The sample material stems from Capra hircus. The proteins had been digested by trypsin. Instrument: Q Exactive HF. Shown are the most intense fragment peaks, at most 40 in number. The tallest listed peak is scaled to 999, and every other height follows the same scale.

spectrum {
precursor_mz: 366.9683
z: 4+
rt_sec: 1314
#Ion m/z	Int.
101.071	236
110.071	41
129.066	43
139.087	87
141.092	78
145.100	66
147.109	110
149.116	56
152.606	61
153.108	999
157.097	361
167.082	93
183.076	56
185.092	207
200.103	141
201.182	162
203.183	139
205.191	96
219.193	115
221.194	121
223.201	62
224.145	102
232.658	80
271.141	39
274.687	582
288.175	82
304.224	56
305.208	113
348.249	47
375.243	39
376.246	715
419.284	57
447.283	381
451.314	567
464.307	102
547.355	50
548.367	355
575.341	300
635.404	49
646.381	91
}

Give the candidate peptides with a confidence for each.
(+304.21)-AAQASPSPK(+304.21)
Probability: 99%

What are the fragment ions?
451.314 [y1+], 548.367 [y2+], 274.687 [y2++], 635.404 [y3+], 376.246 [b1+], 447.283 [b2+], 575.341 [b3+], 646.381 [b4+], 348.249 [a1+], 419.284 [a2+], 157.097 [int SP-CO], 167.082 [int SP-H2O], 185.092 [int SP], 200.103 [int AQ], 101.071 [immonium Q], 305.208 [whole tag]

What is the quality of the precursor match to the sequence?
theoretical_mz=366.9712; error=-7.9 ppm.

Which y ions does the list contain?
y1, y2 and y3.

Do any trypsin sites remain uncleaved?
No missed cleavages.